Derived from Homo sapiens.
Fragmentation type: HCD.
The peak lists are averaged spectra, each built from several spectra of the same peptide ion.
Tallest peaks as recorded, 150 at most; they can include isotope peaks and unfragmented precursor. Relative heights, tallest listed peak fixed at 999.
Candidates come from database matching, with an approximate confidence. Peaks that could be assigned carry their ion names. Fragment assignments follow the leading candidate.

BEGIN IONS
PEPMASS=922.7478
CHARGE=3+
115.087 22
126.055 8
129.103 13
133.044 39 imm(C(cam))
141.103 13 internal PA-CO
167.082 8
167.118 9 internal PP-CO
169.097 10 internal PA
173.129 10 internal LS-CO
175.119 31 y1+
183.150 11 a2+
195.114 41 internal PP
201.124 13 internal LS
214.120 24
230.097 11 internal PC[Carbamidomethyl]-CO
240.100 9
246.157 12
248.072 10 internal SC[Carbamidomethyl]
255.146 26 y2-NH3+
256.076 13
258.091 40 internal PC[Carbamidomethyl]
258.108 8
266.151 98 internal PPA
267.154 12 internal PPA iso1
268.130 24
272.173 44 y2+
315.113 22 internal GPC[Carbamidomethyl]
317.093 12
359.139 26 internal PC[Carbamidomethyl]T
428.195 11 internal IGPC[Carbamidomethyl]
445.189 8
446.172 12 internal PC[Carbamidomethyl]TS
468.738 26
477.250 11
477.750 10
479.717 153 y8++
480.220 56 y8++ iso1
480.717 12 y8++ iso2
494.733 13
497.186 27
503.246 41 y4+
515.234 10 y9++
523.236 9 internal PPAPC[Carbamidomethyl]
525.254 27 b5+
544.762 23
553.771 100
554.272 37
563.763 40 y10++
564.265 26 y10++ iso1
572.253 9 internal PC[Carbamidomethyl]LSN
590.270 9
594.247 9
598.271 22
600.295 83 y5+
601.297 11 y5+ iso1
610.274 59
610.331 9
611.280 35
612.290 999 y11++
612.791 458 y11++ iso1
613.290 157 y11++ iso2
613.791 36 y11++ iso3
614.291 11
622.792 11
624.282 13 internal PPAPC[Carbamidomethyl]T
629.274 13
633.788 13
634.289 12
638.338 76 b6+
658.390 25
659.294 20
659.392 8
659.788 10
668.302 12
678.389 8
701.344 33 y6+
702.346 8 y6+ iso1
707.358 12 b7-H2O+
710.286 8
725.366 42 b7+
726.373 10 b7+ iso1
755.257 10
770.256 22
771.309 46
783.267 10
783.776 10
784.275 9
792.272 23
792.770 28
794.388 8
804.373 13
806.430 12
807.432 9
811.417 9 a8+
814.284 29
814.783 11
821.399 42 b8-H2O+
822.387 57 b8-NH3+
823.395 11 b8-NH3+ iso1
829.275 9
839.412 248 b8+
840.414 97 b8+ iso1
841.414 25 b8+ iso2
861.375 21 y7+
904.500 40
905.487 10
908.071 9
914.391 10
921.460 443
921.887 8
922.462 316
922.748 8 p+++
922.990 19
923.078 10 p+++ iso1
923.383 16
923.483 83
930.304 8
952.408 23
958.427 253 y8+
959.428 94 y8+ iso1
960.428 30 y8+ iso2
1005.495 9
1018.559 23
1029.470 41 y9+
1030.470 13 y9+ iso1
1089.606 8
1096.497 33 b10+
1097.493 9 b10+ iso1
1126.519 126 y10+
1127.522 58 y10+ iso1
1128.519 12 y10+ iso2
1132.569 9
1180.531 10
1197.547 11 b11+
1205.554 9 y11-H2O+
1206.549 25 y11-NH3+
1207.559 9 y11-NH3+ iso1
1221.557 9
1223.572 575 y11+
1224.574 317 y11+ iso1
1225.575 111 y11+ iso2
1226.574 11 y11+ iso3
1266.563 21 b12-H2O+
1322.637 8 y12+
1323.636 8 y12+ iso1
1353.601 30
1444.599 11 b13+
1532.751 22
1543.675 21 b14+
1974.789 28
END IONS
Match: PIGPC[Carbamidomethyl]LSNPC[Carbamidomethyl]TSC[Carbamidomethyl]VPPAPC[Carbamidomethyl]TPC[Carbamidomethyl]APR
Confidence: almost certain, 99%
Close rivals: nothing close
Mods: carbamidomethylation on C5, carbamidomethylation on C10, carbamidomethylation on C13, carbamidomethylation on C19 and carbamidomethylation on C22
Calculated monoisotopic mass: 2765.2216 Da
Bond coverage: 17 of 24
Protein match: Keratin, type I cuticular Ha1 (KRT31, Q15323)
Protein positions: 381-405
Protein's organism: Homo sapiens
Residues the ladder does not order: P1-C5, P9-C10, S12-C13, C22-A23